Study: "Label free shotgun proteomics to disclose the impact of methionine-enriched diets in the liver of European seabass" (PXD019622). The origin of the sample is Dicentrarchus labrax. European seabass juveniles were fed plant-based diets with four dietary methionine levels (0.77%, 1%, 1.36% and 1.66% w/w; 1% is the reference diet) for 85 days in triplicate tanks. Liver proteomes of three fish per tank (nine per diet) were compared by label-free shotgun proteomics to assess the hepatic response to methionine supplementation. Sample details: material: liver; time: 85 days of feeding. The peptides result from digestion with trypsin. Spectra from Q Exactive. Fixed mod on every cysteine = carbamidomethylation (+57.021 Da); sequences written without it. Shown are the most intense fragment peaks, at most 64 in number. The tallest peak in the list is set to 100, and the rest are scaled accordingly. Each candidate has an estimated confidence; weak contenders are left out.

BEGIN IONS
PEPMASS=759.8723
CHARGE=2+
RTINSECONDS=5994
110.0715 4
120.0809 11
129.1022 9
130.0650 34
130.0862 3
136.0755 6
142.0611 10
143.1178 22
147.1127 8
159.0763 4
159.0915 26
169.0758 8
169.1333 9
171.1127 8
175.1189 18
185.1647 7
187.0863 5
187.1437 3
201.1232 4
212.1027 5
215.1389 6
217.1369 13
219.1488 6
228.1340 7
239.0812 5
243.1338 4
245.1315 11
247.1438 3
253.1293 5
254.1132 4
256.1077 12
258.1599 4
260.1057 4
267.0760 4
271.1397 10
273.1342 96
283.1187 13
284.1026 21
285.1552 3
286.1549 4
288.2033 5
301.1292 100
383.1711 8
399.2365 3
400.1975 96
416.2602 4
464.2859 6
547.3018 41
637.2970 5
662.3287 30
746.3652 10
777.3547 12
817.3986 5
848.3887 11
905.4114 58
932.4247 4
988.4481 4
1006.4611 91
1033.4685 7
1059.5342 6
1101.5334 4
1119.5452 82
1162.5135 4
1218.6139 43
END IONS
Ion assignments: 175.1189 (y1 +R), 288.2033 (y2 +I), 416.2602 (y3 +Q), 547.3018 (y4 +M), 662.3287 (y5 +D), 777.3547 (y6 +D), 848.3887 (y7 +A), 905.4114 (y8 +G), 1006.4611 (y9 +T), 1119.5452 (y10 +I), 1218.6139 (y11 +V), 301.1292 (b2 +NW), 400.1975 (b3 +V), 399.2365 (y3-NH3), 988.4481 (y9-H2O), 1101.5334 (y10-H2O), 283.1187 (b2-H2O), 284.1026 (b2-NH3), 383.1711 (b3-NH3), 273.1342 (a2), 159.0763 (int TG), 187.1437 (int IT-CO), 215.1389 (int IT), 258.1599 (int WV-CO), 260.1057 (int MQ), 286.1549 (int WV), 159.0915 (imm W)
What it could be:
1. NWVITGADDMQIR [99%]
PTMs: none
Formula: C65H103N19O21S
Calculated monoisotopic mass: 1517.7297 Da
Cleavages seen: 11 of 12
Protein match: Coatomer subunit beta' (copb2, A0A8C4EJ59)
Neutral mass: 1517.730 Da